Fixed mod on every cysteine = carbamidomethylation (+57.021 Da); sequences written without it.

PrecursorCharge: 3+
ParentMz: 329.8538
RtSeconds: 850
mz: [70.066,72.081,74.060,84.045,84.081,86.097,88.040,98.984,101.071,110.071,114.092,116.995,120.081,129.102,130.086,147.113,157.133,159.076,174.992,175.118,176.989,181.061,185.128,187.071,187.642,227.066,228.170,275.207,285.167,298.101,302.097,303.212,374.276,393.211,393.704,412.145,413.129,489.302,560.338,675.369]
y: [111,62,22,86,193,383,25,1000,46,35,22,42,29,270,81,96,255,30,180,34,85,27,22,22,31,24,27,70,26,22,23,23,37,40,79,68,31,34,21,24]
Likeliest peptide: AIQDADVKK [99%]
Modifications: none
Formula: C42H74N12O15
Theoretical neutral mass: 986.5397 Da
Share of listed intensity explained: 51%
Bonds covered: 7 of 8
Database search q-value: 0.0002
Taxon: Mytilus edulis
Precursor neutral mass: 986.540 Da
Peak annotations: V immonium 72.08, y1^2 74.06, Q-NH3 immonium 84.05, K-NH3 immonium 84.08, L/I immonium 86.10, D immonium 88.04, Q immonium 101.07, y1-H2O 129.10, y1-NH3 130.09, y1 147.11, a2 157.13, b2 185.13, y3^2 187.64, y2 275.21, int. DAD 302.10, y3 374.28, y7-H2O^2 393.21, y7-NH3^2 393.70, y4 489.30, y5 560.34, y6 675.37

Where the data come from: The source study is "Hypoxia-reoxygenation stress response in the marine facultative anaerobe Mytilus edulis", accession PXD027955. Species: Mytilus edulis. Sample details: material: digestive gland mitochondria; extract: phosphoprotein enrichment; treatment: hypoxia-reoxygenation (10 min anoxia, 15 min reoxygenation). Peptides were produced with trypsin as the protease. MS used: Q Exactive.